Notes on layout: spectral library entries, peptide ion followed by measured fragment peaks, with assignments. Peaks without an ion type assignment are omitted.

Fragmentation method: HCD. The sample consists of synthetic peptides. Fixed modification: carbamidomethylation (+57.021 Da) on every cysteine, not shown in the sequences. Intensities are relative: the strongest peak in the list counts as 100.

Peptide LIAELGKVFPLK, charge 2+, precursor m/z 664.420
    (120.081,4.5%) (imm. F)
    (129.102,19.2%) (y1-H2O)
    (130.086,12.2%) (y1-NH3)
    (147.113,31.0%) (y1)
    (173.092,3.7%) (AE-CO internal)
    (183.149,3.9%) (PL-CO internal)
    (185.128,4.1%) (IA internal)
    (199.180,100.0%) (a2)
    (201.086,13.3%) (AE internal)
    (211.144,3.9%) (PL internal)
    (227.175,51.4%) (b2)
    (260.196,5.5%) (y2)
    (298.212,17.9%) (b3)
    (299.209,3.9%) (LGK internal)
    (314.171,15.4%) (IAE internal)
    (357.249,35.5%) (y3)
    (399.260,7.0%) (a4)
    (427.254,19.6%) (b4)
    (432.259,4.1%) (GKVF internal)
    (451.296,9.3%) (y8^2)
    (504.317,23.2%) (y4)
    (506.812,5.8%) (y9-H2O^2)
    (515.818,6.7%) (y9^2)
    (551.336,41.0%) (y10^2)
    (603.386,9.6%) (y5)
    (607.878,14.1%) (y11^2)
    (731.477,6.2%) (y6)
    (788.502,43.8%) (y7)
    (824.525,8.0%) (b8)
    (901.585,29.2%) (y8)
    (953.572,3.3%) (b9-H2O)
    (971.590,7.7%) (b9)
    (1030.627,17.6%) (y9)
    (1101.665,71.4%) (y10)
    (1181.721,3.2%) (b11)
Confidence in the match: 99%

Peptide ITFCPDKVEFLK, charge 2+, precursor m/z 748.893
    (120.081,23.3%) (imm. F)
    (129.102,13.2%) (y1-H2O)
    (130.086,8.6%) (y1-NH3)
    (133.043,6.8%) (imm. C(cam))
    (147.113,27.6%) (y1)
    (197.128,8.9%) (b2-H2O)
    (215.139,26.4%) (b2)
    (221.128,4.2%) (TF-CO internal)
    (242.187,2.6%) (y2-H2O)
    (249.123,3.3%) (TF internal)
    (260.197,16.7%) (y2)
    (280.110,5.3%) (FC-CO internal)
    (308.106,17.4%) (FC internal)
    (341.182,5.0%) (PDK internal)
    (344.196,27.8%) (b3-H2O)
    (362.206,5.0%) (b3)
    (407.264,15.6%) (y3)
    (409.152,5.1%) (TFC internal)
    (488.278,7.2%) (y8^2)
    (494.242,10.1%) (a4)
    (504.222,2.4%) (b4-H2O)
    (522.236,12.6%) (b4)
    (536.306,7.7%) (y4)
    (545.763,3.0%) (b9^2)
    (559.291,3.8%) (y9-H2O^2)
    (559.782,4.4%) (y9-NH3^2)
    (568.293,38.7%) (y9^2)
    (569.290,4.1%) (PDKVE internal)
    (635.376,6.2%) (y5)
    (641.828,73.8%) (y10^2)
    (683.345,4.9%) (y11-H2O^2)
    (692.352,73.0%) (y11^2)
    (716.360,10.8%) (PDKVEF internal)
    (734.314,3.2%) (b6)
    (739.890,24.8%) (prec-H2O^2)
    (763.469,11.4%) (y6)
    (878.496,4.6%) (y7)
    (957.532,3.5%) (y8-H2O)
    (961.478,5.3%) (b8)
    (975.550,100.0%) (y8)
    (1090.521,15.0%) (b9)
    (1118.548,2.2%) (y9-NH3)
    (1135.580,27.3%) (y9)
    (1237.592,17.2%) (b10)
    (1282.649,25.8%) (y10)
    (1350.681,11.1%) (b11)
    (1383.689,3.9%) (y11)
Confidence in the match: 99%

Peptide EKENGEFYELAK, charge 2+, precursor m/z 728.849
    (120.081,3.8%) (imm. F)
    (129.102,100.0%) (y1-H2O)
    (130.086,10.5%) (y1-NH3)
    (136.076,5.1%) (imm. Y)
    (147.113,21.3%) (y1)
    (200.139,4.5%) (y2-H2O)
    (218.149,27.7%) (y2)
    (240.134,77.0%) (b2-H2O)
    (258.144,11.0%) (b2)
    (293.112,5.9%) (YE internal)
    (331.233,20.0%) (y3)
    (369.176,23.8%) (b3-H2O)
    (387.187,29.2%) (b3)
    (406.196,4.7%) (YEL internal)
    (440.179,6.7%) (EFY internal)
    (442.265,3.9%) (y4-H2O)
    (460.276,16.4%) (y4)
    (484.203,11.9%) (b4-NH3)
    (623.339,16.3%) (y5)
    (670.266,3.5%) (b6-NH3)
    (720.337,44.2%) (prec-NH3^2)
    (770.406,16.7%) (y6)
    (817.327,3.9%) (b7-NH3)
    (899.453,6.6%) (y7)
    (956.471,40.5%) (y8)
    (980.396,4.6%) (b8-NH3)
    (1109.440,5.9%) (b9-NH3)
    (1182.529,16.0%) (y10-NH3)
Confidence in the match: 99%